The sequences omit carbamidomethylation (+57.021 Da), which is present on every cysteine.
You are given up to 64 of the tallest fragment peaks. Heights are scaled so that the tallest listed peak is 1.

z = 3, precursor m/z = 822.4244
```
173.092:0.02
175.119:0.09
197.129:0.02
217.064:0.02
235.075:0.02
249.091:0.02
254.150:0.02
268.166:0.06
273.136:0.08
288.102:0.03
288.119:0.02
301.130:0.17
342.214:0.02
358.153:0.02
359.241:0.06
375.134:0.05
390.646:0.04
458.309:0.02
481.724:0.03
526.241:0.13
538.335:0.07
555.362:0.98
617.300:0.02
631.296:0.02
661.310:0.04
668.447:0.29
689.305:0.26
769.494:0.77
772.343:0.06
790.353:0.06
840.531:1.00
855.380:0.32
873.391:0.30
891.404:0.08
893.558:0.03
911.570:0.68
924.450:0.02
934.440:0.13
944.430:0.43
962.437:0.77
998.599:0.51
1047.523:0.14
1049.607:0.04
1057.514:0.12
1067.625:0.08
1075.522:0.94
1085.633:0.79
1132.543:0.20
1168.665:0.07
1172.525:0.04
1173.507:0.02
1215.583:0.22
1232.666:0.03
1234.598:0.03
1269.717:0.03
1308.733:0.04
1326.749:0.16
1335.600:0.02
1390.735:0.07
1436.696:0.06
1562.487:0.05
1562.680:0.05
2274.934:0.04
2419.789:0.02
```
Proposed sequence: HYGPAYTTAIGTM(+15.99)SSAATLPVALR, probability 99%
Matched intensity: 90% | Cleavages seen: 20 of 23 | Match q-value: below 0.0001 | Source protein: Dicarboxylate/amino acid:cation symporter (FUT82_11555, A0A0B7GW82) | Measured neutral mass: 2464.251 Da | Order not shown by the fragments: H1-Y2, P4-A5, A22-L23
Peak assignments: [(840.531, "y8"), (555.362, "y5"), (1075.522, "b10"), (1085.633, "y11"), (769.494, "y7"), (962.437, "b9"), (911.570, "y9"), (998.599, "y10"), (944.430, "b9-18"), (873.391, "b8-18"), (668.447, "y6"), (689.305, "b6"), (1215.583, "b12-18"), (1132.543, "b11"), (301.130, "b2"), (1047.523, "a10"), (934.440, "a9"), (526.241, "b5"), (1057.514, "b10-18"), (175.119, "y1"), (1067.625, "y11-18"), (273.136, "a2"), (891.404, "b8"), (538.335, "y5-17"), (1390.735, "y14"), (1168.665, "y12-64"), (790.353, "b7"), (772.343, "b7-18"), (268.166, "internal-PVA"), (359.241, "y3"), (661.310, "a6"), (481.724, "b9(2+)"), (1232.666, "y12"), (893.558, "y9-18"), (1269.717, "y13-64"), (173.092, "internal-TA"), (342.214, "y3-17"), (249.091, "internal-TM(+15.99)"), (617.300, "b12(2+)"), (235.075, "internal-M(+15.99)S"), (217.064, "internal-M(+15.99)S-18"), (458.309, "y4"), (197.129, "internal-PV"), (358.153, "b3")]

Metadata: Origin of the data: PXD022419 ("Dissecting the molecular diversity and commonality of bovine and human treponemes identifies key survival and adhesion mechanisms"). Recorded for this sample: organism: Treponema phagedenis; material: cell pellet. Digestion: trypsin. Data acquired on Q Exactive.